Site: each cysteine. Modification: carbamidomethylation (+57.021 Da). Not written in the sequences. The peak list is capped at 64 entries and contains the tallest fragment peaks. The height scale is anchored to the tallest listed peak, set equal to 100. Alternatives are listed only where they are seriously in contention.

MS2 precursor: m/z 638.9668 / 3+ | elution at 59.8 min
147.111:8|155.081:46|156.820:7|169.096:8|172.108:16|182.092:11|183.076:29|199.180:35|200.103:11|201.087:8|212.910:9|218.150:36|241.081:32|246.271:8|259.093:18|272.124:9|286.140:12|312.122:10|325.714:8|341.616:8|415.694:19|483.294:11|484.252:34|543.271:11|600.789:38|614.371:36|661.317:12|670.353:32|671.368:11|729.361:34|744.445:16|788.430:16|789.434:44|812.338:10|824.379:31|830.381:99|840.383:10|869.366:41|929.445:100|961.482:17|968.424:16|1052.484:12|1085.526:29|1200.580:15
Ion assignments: 147.11 y1 +K | 218.15 y2 +A | 484.25 y4 +HE | 670.35 y6 +SV | 830.38 y7 +C | 415.69 y7²⁺ | 929.45 y8 +V | 543.27 y10²⁺ +GV | 1200.58 y11 +D | 600.79 y11²⁺ | 729.36 y14²⁺ +SGL | 200.10 b2 +QA | 1085.53 b11 | 182.09 b2-H2O | 183.08 b2-NH3 | 312.12 b3-NH3 | 812.34 b8-H2O | 869.37 b9-H2O | 968.42 b10-H2O | 840.38 b16-H2O²⁺ | 172.11 a2 | 201.09 internal-AE | 241.08 internal-EE-H2O | 259.09 internal-EE | 272.12 internal-DGV | 286.14 internal-GLD
Candidates, best first: {"QAEESGLDGVVCSVHEAK": "confident, 99%"}
Error: -0.2 ppm; Intensity explained: 67%; Protein: Orotidine 5'-phosphate decarboxylase (pyrF, P25971); Neutral mass: 1913.879 Da; Residues whose order the peaks leave open: Q1-A2, S5-L7, G9-V10, S13-V14, H15-E16

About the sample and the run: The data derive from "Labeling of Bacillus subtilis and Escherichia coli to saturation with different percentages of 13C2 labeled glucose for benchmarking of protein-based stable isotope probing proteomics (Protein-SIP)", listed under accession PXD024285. Species listed for the study: Escherichia coli and Bacillus subtilis subsp. subtilis 6051-HGW. Conditions of this sample: strain: ATCC 6051; material: cells; medium: Bacillus minimal medium with glucose; treatment: glucose-2-13C labeling; dose: 0% 13C2 glucose (natural abundance). The protein sample was treated with trypsin for digestion. Note that the data were acquired on Q Exactive Plus with HCD fragmentation.